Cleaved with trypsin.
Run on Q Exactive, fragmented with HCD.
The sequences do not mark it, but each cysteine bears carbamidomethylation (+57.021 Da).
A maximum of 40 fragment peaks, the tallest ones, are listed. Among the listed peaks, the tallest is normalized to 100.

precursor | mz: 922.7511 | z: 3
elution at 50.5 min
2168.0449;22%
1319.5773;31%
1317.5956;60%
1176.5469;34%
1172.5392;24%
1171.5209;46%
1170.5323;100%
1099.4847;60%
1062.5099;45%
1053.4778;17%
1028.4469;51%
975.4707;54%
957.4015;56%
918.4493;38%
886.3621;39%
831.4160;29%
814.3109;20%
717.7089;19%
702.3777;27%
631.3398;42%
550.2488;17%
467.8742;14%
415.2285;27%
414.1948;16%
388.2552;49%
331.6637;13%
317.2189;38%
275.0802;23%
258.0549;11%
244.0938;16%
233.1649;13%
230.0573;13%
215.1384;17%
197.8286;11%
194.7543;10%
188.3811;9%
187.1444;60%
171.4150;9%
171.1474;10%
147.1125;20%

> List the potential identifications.
TLSSGGMHDAAAAFICNSGSEANEAGIK (0.99)

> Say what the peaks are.
  147.1125 y1
  187.1444 a2
  215.1384 b2
  244.0938 int. NE
  275.0802 int. CN
  317.2189 y3
  388.2552 y4
  550.2488 b12^2
  631.3398 y6
  702.3777 y7
  831.4160 y8
  886.3621 b9
  918.4493 y9
  957.4015 b10
  975.4707 y10
  1028.4469 b11
  1062.5099 y11
  1099.4847 b12
  1170.5323 b13
  1176.5469 y12
  1317.5956 b14

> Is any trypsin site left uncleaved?
None present.

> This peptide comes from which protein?
acetylornithine transaminase (MMYC01_207938, A0A175W3Z3), residues 148 to 175.

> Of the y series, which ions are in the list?
y1, y3, y4, y6, y7, y8, y9, y10, y11 and y12.

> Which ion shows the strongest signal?
The peak at m/z 1170.5323 belongs to b13, i.e. the first 13 residues (TLSSGGMHDAAAA), charge 1+.